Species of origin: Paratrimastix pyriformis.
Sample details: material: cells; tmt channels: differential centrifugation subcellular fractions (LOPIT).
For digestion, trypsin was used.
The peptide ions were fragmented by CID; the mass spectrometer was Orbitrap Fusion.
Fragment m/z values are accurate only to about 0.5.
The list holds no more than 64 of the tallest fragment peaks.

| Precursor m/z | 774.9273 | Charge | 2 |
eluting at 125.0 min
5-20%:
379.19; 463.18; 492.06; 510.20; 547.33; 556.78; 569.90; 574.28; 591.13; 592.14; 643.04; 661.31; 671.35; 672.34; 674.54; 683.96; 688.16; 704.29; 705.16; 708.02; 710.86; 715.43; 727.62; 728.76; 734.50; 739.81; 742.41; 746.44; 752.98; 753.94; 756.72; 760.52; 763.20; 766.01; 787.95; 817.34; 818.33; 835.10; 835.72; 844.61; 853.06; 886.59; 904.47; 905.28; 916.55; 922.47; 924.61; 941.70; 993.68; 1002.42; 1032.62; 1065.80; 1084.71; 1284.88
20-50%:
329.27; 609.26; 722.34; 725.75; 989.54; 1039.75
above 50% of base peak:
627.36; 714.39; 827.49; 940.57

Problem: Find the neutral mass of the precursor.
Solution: M = (m/z − 1.00728) × 2 = 1547.840 Da.

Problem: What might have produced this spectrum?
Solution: TYNMVIISPILER
Posterior probability: 99%

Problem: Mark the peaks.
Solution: 379.19 -> b3+, 510.20 -> b4+, 591.13 -> b5-H2O+, 609.26 -> b5+, 627.36 -> y5+, 643.04 -> y11++, 704.29 -> b6-H2O+, 705.16 -> b6-H2O+ M+1, 714.39 -> y6+, 715.43 -> y6+ M+1, 722.34 -> b6+, 766.01 -> precursor-H2O++, 817.34 -> b7-H2O+, 818.33 -> b7-NH3+, 827.49 -> y7+, 904.47 -> b8-H2O+, 922.47 -> b8+, 940.57 -> y8+, 941.70 -> y8+ M+1, 1002.42 -> b9-NH3+, 1039.75 -> y9+, 1284.88 -> y11+

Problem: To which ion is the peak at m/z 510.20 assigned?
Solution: m/z 510.20 is labelled b4+, which refers to the first 4 residues (TYNM), charge 1+.

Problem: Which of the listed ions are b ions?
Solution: b3, b4, b5, b6 and b8.

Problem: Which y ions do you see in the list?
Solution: y5, y6, y7, y8, y9 and y11.

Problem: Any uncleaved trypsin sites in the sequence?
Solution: It has none.